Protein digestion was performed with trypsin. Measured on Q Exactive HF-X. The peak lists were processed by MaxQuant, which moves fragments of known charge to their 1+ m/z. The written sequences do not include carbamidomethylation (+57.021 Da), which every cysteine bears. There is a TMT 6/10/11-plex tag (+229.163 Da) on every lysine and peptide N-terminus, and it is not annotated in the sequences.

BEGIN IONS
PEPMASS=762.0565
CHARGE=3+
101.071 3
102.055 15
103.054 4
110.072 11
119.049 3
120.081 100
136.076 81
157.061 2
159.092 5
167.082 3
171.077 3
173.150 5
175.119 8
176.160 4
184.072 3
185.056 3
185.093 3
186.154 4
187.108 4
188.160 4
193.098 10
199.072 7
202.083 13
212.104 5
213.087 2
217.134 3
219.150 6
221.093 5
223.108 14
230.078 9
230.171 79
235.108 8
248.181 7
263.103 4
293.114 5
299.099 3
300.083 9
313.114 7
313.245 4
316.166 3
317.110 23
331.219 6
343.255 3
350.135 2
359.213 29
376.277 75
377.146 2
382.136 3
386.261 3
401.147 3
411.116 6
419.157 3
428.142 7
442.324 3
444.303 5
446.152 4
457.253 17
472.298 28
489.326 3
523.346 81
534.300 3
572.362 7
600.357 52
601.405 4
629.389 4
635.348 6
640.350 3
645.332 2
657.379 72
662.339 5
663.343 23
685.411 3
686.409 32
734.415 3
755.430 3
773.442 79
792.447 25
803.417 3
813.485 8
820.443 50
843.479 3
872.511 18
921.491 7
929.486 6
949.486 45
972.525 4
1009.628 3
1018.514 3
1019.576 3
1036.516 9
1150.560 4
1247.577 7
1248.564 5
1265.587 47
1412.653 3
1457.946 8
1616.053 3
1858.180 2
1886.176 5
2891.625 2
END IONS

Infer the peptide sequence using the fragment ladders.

Taking the precursor at m/z 762.0565 with its charge of 3+, we get a neutral mass of 2283.148 Da.

In the y series, reading runs from the C-terminus and begins at water plus a proton (19.018):
y1 376.277: +357.259 = K(+229.16)
y2 523.346: +147.069 = F
y3 686.409: +163.063 = Y
y4 773.442: +87.033 = S
y5 872.511: +99.069 = V
y6 1019.576: +147.065 = F
Last y ion to MH+: 1264.58 = a stretch of undetermined residues

b ladder as read from the N-terminus, with a proton (1.007) as the base:
b1 359.213: +358.206 = E with the terminal +229.16
b2 472.298: +113.085 = L/I
b3 600.357: +128.059 = Q
b4 657.379: +57.022 = G
b5 820.443: +163.064 = Y
b6 949.486: +129.043 = E
b7 1036.516: +87.030 = S
b8 1150.560: +114.044 = N
b9 1265.587: +115.027 = D
b10 1412.653: +147.066 = F

The matched sequence, ELQGYESNDFVSYFK, has a theoretical mass of 2283.147 Da. The ladders do not distinguish L from I.

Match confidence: 99%
Annotated peaks:
- imm Q, 101.071
- imm E, 102.055
- imm F, 120.081
- imm Y, 136.076
- internal-SN-H2O, 184.072
- internal-VS, 187.108
- internal-GY-CO, 193.098
- internal-SN, 202.083
- internal-GY, 221.093
- internal-ND, 230.078
- whole tag, 230.171
- internal-DF-CO, 235.108
- internal-DF, 263.103
- internal-YE, 293.114
- internal-SND-H2O, 299.099
- internal-SND, 317.110
- a1, 331.219
- internal-GYE, 350.135
- b1, 359.213
- y1, 376.277
- internal-NDF, 377.146
- a2, 444.303
- internal-ESND, 446.152
- b2, 472.298
- y2, 523.346
- a3, 572.362
- b3, 600.357
- b4-NH3, 640.350
- b4, 657.379
- y3, 686.409
- y4-H2O, 755.430
- y4, 773.442
- a5, 792.447
- b5-NH3, 803.417
- b5, 820.443
- y5, 872.511
- a6, 921.491
- b6, 949.486
- b7-H2O, 1018.514
- y6, 1019.576
- b7, 1036.516
- b8, 1150.560
- b9-H2O, 1247.577
- b9-NH3, 1248.564
- b9, 1265.587
- b10, 1412.653